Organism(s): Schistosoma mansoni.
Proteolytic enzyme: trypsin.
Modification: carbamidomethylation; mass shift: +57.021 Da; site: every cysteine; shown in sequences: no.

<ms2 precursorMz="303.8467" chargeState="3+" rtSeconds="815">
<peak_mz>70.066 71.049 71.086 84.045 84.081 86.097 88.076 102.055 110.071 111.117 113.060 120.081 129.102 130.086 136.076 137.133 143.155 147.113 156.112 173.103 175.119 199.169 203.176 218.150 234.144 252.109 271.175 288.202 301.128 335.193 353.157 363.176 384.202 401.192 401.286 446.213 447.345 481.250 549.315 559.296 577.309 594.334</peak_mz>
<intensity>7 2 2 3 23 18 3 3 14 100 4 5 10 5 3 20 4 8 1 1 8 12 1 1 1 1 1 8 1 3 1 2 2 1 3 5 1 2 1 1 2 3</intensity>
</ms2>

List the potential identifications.
1) HKNELIR, fairly high

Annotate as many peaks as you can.
175.119  y1
288.202  y2
401.286  y3
271.175  y2-NH3
363.176  b3-NH3
84.045  E-H2O immonium
84.081  K-NH3 immonium
86.097  L/I immonium
102.055  E immonium
110.071  H immonium

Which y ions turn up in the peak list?
y1, y2 and y3.

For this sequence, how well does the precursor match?
From the calculated m/z, 303.8470, an error of -1.0 ppm follows.